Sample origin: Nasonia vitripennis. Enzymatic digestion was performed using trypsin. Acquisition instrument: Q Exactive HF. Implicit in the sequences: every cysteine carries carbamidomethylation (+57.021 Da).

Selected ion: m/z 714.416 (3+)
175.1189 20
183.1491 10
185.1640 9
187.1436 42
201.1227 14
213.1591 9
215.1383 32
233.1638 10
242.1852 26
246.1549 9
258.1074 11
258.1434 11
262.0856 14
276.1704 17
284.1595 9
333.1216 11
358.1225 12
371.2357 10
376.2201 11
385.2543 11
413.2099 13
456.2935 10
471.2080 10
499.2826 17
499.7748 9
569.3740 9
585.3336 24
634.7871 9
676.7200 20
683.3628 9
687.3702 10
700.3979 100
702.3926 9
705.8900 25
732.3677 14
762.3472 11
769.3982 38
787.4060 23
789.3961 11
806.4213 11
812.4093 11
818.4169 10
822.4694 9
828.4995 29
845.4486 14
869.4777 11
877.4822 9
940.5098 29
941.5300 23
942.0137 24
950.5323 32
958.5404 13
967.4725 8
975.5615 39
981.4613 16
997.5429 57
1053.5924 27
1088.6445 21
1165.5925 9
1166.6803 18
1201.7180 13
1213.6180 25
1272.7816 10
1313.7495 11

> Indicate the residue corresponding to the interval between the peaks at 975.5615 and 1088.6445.
Measured gap 113.0830 versus residue mass 113.0841: a match to leucine or isoleucine (L/I).

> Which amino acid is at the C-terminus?
K (lysine).

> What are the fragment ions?
* 376.2201 = y3 +TQK
* 700.3979 = y6 +PVQ
* 828.4995 = y7 +K
* 975.5615 = y8 +F
* 1088.6445 = y9 +L
* 1201.7180 = y10 +L
* 1272.7816 = y11 +A
* 950.5323 = y16^2
* 676.7200 = y17^3 +K
* 242.1852 = b2 +LK
* 371.2357 = b3 +E
* 499.2826 = b4 +Q
* 869.4777 = b7 +QEL
* 940.5098 = b8 +A
* 1053.5924 = b9 +L
* 1166.6803 = b10 +L
* 1313.7495 = b11 +F
* 258.1434 = y2-17
* 585.3336 = y5-18
* 683.3628 = y6-17
* 958.5404 = y8-17
* 941.5300 = y16-18^2
* 942.0137 = y16-17^2
* 258.1074 = int(EQ)
* 276.1704 = int(FK)

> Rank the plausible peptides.
  LKEQQELALLFKPVQTQK: 99%